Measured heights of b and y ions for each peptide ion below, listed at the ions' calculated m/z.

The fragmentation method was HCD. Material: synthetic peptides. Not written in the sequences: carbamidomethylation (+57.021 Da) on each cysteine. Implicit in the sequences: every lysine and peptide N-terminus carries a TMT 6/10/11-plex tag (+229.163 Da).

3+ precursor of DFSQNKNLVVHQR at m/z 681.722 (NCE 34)
• 175.119 = 100 y1+
• 303.178 = 30 y2+
• 345.197 = 60 b1+
• 440.236 = 40 y3+
• 492.266 = 10 b2+
• 539.305 = 30 y4+
• 579.298 = 10 b3+
• 589.832 = 20 b6++
• 611.883 = 10 y8++
• 638.373 = 30 y5+
• 646.854 = 60 b7++
• 668.904 = 10 y9++
• 703.396 = 80 b8++
• 707.356 = 10 b4+
• 751.457 = 10 y6+
• 752.930 = 100 b9++
• 776.449 = 20 y11++
• 802.464 = 70 b10++
• 849.984 = 50 y12++
• 865.500 = 20 y7+
• 870.994 = 20 b11++
• 935.023 = 50 b12++

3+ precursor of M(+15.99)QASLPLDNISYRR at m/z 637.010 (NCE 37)
• 175.119 = 32 y1+
• 247.645 = 1 y3++
• 291.161 = 9 y4++
• 331.220 = 1 y2+
• 347.703 = 6 y5++
• 377.206 = 4 b1+
• 404.725 = 100 y6++
• 462.238 = 6 y7++
• 494.283 = 3 y3+
• 505.264 = 6 b2+
• 518.780 = 1 y8++
• 567.307 = 29 y9++
• 576.301 = 6 b3+
• 581.315 = 21 y4+
• 623.849 = 7 y10++
• 663.333 = 19 b4+
• 667.365 = 4 y11++
• 694.399 = 11 y5+
• 702.883 = 11 y12++
• 766.913 = 12 y13++
• 776.417 = 20 b5+
• 808.442 = 23 y6+
• 867.956 = 3 b13++
• 923.469 = 6 y7+
• 1036.553 = 3 y8+
• 1101.581 = 5 b8+
• 1133.606 = 10 y9+
• 1215.624 = 1 b9+
• 1246.690 = 1 y10+
• 1333.722 = 1 y11+
• 1532.818 = 1 y13+

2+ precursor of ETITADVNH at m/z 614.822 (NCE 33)
• 156.077 = 100 y1+
• 270.120 = 44 y2+
• 359.213 = 9 b1+
• 369.188 = 14 y3+
• 460.260 = 9 b2+
• 484.215 = 3 y4+
• 555.252 = 1 y5+
• 573.345 = 18 b3+
• 656.300 = 1 y6+
• 674.392 = 15 b4+
• 745.429 = 10 b5+
• 860.456 = 79 b6+
• 870.432 = 1 y8+
• 959.525 = 28 b7+
• 1073.568 = 34 b8+

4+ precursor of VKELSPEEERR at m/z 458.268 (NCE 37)
• 166.114 = 61 y2++
• 175.119 = 63 y1+
• 230.635 = 84 y3++
• 295.156 = 43 y4++
• 329.239 = 8 b1+
• 331.220 = 8 y2+
• 343.752 = 19 b2++
• 408.204 = 31 y6++
• 408.273 = 100 b3++
• 451.720 = 12 y7++
• 460.263 = 6 y3+
• 464.815 = 62 b4++
• 501.277 = 13 y10+++
• 508.262 = 15 y8++
• 508.331 = 95 b5++
• 552.650 = 20 b10+++
• 556.858 = 3 b6++
• 572.783 = 6 y9++
• 589.305 = 9 y4+
• 621.379 = 39 b7++
• 685.900 = 26 b8++
• 718.348 = 4 y5+
• 750.422 = 15 b9++
• 751.412 = 9 y10++
• 815.401 = 14 y6+
• 815.539 = 2 b3+
• 902.433 = 6 y7+
• 928.623 = 4 b4+

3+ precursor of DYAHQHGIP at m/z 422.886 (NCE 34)
• 116.071 = 100 y1+
• 344.680 = 4 y6++
• 345.197 = 17 b1+
• 358.682 = 11 b4++
• 422.711 = 21 b5++
• 491.241 = 19 b6++
• 519.751 = 79 b7++
• 551.294 = 4 y5+
• 576.293 = 3 b8++
• 579.298 = 29 b3+
• 688.353 = 9 y6+
• 716.357 = 24 b4+
• 844.415 = 19 b5+

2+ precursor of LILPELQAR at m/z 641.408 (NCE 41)
• 175.119 = 57 y1+
• 246.156 = 11 y2+
• 343.254 = 100 b1+
• 374.215 = 7 y3+
• 456.338 = 86 b2+
• 487.299 = 45 y4+
• 569.422 = 92 b3+
• 616.341 = 3 y5+
• 666.475 = 2 b4+
• 713.394 = 50 y6+
• 795.518 = 49 b5+
• 826.478 = 29 y7+
• 908.602 = 9 b6+
• 939.562 = 34 y8+
• 1036.660 = 3 b7+

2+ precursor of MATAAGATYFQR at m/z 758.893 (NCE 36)
• 175.119 = 54 y1+
• 303.178 = 7 y2+
• 361.211 = 70 b1+
• 432.248 = 46 b2+
• 450.246 = 7 y3+
• 533.295 = 43 b3+
• 604.333 = 43 b4+
• 613.309 = 11 y4+
• 675.370 = 48 b5+
• 714.357 = 9 y5+
• 732.391 = 50 b6+
• 785.394 = 7 y6+
• 803.428 = 57 b7+
• 842.416 = 37 y7+
• 904.476 = 63 b8+
• 913.453 = 39 y8+
• 984.490 = 43 y9+
• 1067.539 = 22 b9+
• 1085.537 = 61 y10+
• 1156.575 = 100 y11+
• 1214.608 = 17 b10+
• 1342.666 = 20 b11+

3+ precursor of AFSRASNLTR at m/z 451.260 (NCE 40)
• 175.119 = 100 y1+
• 276.167 = 10 y2+
• 301.207 = 28 b1+
• 346.208 = 9 b4++
• 381.727 = 2 b5++
• 389.251 = 10 y3+
• 409.236 = 2 y7++
• 425.243 = 6 b6++
• 448.276 = 27 b2+
• 452.752 = 3 y8++
• 482.264 = 39 b7++
• 503.294 = 12 y4+
• 526.286 = 6 y9++
• 535.308 = 13 b3+
• 538.806 = 4 b8++
• 589.330 = 8 b9++
• 590.326 = 27 y5+
• 661.363 = 26 y6+
• 849.478 = 2 b6+
• 904.496 = 1 y8+
• 963.521 = 2 b7+

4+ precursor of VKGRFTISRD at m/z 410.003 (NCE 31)
• 300.545 = 100 b4+++
• 377.178 = 100 y3+
• 449.955 = 33 b8+++
• 490.262 = 100 y4+
• 591.310 = 33 y5+

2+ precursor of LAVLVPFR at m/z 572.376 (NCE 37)
• 175.119 = 61 y1+
• 322.187 = 2 y2+
• 343.254 = 35 b1+
• 414.291 = 33 b2+
• 419.240 = 27 y3+
• 513.360 = 55 b3+
• 518.309 = 10 y4+
• 626.444 = 100 b4+
• 631.393 = 19 y5+
• 725.512 = 79 b5+
• 730.461 = 20 y6+
• 801.498 = 56 y7+
• 822.565 = 1 b6+
• 969.633 = 8 b7+

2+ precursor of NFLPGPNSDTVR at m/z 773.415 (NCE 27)
• 175.119 = 16 y1+
• 274.187 = 2 y2+
• 344.213 = 17 b1+
• 375.235 = 36 y3+
• 471.736 = 3 y9++
• 491.282 = 41 b2+
• 604.366 = 100 b3+
• 701.418 = 4 b4+
• 758.440 = 8 b5+
• 788.390 = 3 y7+
• 845.411 = 6 y8+
• 942.464 = 96 y9+
• 969.536 = 3 b7+
• 1055.548 = 12 y10+
• 1171.594 = 16 b9+
• 1202.616 = 10 y11+
• 1371.711 = 4 b11+